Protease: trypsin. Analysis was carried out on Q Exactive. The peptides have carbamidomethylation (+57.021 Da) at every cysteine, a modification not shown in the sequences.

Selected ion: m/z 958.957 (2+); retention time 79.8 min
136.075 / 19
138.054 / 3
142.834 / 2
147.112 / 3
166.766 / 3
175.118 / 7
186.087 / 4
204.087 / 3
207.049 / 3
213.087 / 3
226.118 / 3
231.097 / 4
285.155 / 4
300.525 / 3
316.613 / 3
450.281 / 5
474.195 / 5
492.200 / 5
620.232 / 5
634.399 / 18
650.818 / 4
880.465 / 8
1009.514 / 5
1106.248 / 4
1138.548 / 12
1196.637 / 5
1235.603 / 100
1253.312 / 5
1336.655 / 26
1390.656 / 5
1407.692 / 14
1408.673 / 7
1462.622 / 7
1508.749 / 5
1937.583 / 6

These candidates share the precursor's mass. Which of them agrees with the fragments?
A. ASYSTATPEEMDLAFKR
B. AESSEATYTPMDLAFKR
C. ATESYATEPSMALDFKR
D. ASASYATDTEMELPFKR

Candidate A: ASYSTATPEEMDLAFKR. Tally of matched b and y ions: 10 for A, 4 for B, 3 for C and 2 for D.

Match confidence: confident
What each peak is:
175.118 → y_1
450.281 → y_3
634.399 → y_5
880.465 → y_7
1009.514 → y_8
1138.548 → y_9
1235.603 → y_10
1336.655 → y_11
1407.692 → y_12
1508.749 → y_13
1390.656 → y_12-17
492.200 → b_5-18
136.075 → immonium Y